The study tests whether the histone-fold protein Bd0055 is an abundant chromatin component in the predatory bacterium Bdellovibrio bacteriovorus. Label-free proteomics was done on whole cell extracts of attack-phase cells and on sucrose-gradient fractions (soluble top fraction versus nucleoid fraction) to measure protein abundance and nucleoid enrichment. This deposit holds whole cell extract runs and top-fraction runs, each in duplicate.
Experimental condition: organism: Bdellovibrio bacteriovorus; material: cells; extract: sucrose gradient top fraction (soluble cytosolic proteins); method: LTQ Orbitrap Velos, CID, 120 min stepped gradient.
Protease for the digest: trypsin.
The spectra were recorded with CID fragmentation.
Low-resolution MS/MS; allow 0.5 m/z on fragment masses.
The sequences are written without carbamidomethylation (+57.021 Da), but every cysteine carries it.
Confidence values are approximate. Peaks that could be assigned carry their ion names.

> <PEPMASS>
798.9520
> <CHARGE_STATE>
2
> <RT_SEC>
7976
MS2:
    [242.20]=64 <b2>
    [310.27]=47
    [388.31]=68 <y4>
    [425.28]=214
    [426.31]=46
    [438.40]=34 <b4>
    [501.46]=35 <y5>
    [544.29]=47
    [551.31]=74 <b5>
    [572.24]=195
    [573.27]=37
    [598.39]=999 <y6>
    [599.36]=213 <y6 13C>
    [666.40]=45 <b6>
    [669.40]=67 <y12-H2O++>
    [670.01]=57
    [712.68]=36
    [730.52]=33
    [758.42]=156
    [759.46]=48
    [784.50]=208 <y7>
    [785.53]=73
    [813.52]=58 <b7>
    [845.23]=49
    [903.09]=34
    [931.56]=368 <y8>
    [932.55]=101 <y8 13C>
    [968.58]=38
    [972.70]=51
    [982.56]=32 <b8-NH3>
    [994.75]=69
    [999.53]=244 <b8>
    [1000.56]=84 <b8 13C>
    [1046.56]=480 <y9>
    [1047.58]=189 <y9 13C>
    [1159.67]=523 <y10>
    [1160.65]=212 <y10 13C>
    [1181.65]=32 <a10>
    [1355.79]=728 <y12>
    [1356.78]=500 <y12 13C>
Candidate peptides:
  LQPVLDFWPLGGVR (confidence 99%)
Precursor error: +4.4 ppm
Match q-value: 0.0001
From protein: Homoserine kinase (thrB, Q6MLG6)
Location: 20-33
Taxon: Bdellovibrio bacteriovorus